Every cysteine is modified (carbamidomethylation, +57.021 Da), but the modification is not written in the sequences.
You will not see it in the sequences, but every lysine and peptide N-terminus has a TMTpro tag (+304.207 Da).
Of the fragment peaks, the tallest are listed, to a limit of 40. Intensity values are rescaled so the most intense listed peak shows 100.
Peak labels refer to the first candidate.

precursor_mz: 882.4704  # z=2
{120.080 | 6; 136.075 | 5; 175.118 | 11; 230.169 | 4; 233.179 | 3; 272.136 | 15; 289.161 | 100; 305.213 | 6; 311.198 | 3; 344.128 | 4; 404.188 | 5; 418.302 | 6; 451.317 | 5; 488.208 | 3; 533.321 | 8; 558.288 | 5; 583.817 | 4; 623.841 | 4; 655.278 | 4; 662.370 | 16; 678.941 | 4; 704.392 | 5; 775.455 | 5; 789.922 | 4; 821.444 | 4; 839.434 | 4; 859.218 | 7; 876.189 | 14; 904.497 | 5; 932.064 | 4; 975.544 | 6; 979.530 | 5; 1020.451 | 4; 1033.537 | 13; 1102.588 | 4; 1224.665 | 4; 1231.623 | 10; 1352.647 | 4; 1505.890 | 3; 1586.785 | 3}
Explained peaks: 289.16: y2, 662.37: b3, 272.14: y2-NH3, 1033.54: b6, 175.12: y1, 1231.62: y10, 533.32: b2, 418.30: b1, 305.21: cleaved tag, 404.19: y3, 904.50: b5, 775.46: b4, 1102.59: y9, 488.21: y4-NH3
Proposed sequence: LDELEELLTN[Deamidated]NR
P(correct): 99%
Formula: C69[13C]7H127N17[15N]2O28
Calculated mass: 1762.9273 Da
Matched intensity: 63%
Bonds covered: 9 of 11
Protein match: NADH dehydrogenase [ubiquinone] iron-sulfur protein 2, mitochondrial (NDUFS2, O75306)
Residues: 255-266
Organism: Homo sapiens
Precursor neutral mass: 1762.926 Da

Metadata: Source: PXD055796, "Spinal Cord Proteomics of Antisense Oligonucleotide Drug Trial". The material is from Homo sapiens. Recorded for this sample: run type: fraction series; material: spinal cord tissue; extract: high-pH reversed-phase peptide fraction; fraction: 56. Proteins were proteolysed with trypsin. How were the spectra acquired? On Orbitrap Astral, using HCD.